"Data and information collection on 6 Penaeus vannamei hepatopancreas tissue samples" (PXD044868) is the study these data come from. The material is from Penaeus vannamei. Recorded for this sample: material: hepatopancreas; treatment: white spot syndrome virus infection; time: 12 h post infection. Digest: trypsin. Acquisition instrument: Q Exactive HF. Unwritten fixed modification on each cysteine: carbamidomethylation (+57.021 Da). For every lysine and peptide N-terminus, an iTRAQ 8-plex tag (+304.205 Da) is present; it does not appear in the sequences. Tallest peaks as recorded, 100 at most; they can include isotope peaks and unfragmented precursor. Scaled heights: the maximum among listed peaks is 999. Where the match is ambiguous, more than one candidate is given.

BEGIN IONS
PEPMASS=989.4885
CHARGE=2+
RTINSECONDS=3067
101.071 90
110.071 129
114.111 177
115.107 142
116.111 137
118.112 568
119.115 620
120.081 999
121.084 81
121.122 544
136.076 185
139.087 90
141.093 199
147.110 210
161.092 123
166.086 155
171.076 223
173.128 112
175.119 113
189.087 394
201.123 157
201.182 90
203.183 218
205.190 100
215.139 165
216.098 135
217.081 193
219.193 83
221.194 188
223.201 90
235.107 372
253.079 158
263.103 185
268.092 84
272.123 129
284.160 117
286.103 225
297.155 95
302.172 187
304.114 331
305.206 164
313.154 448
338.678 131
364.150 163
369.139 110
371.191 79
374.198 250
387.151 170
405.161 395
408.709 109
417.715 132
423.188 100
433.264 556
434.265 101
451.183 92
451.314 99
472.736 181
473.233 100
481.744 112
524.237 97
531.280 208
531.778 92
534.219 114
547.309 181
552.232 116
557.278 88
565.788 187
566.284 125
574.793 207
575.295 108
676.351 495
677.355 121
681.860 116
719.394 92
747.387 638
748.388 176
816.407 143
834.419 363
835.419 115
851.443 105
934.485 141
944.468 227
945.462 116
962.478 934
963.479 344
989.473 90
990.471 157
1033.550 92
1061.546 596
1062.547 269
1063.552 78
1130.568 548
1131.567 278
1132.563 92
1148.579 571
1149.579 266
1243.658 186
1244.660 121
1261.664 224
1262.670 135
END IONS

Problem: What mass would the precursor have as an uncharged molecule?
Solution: The calculation (m/z − 1.00728) × 2 returns 1976.962 Da.

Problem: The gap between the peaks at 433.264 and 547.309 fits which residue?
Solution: The interval measures 114.045 and matches asparagine (N), residue mass 114.043.

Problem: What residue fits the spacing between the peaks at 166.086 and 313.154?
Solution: They sit 147.068 apart, and that matches phenylalanine (F) (residue mass 147.068).

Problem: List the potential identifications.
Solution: QNEASQVSITSTDFF, confident

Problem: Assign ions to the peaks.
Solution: {"166.086": "y1", "313.154": "y2", "433.264": "b1", "547.309": "b2", "676.351": "b3", "747.387": "b4", "834.419": "b5", "962.478": "b6", "1061.546": "b7", "1148.579": "b8", "1261.664": "b9", "816.407": "b5-18", "944.468": "b6-18", "1130.568": "b8-18", "1243.658": "b9-18", "719.394": "a4", "934.485": "a6", "1033.550": "a7", "286.103": "internal-STD-18", "304.114": "internal-STD", "364.150": "internal-TDF", "405.161": "internal-TSTD", "101.071": "Imm-Q", "114.111": "reporter ion", "115.107": "reporter ion", "116.111": "reporter ion", "118.112": "reporter ion", "119.115": "reporter ion", "121.122": "reporter ion", "434.265": "b1 isotope", "677.355": "b3 isotope", "748.388": "b4 isotope", "835.419": "b5 isotope", "963.479": "b6 isotope", "1062.547": "b7 isotope", "1063.552": "b7 2nd isotope", "1131.567": "b8-18 isotope", "1132.563": "b8-18 2nd isotope", "1149.579": "b8 isotope", "1244.660": "b9-18 isotope", "1262.670": "b9 isotope"}

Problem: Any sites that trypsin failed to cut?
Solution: It has none.

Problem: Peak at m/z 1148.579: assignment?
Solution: m/z: 1148.579 | Ion: b8 | Description: the first 8 residues (QNEASQVS), charge 1+

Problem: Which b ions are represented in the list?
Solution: b1, b2, b3, b4, b5, b6, b7, b8 and b9.

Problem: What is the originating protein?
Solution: Chymotrypsin BI (Q00871), residues 105 to 119 (shared; other genes: 2).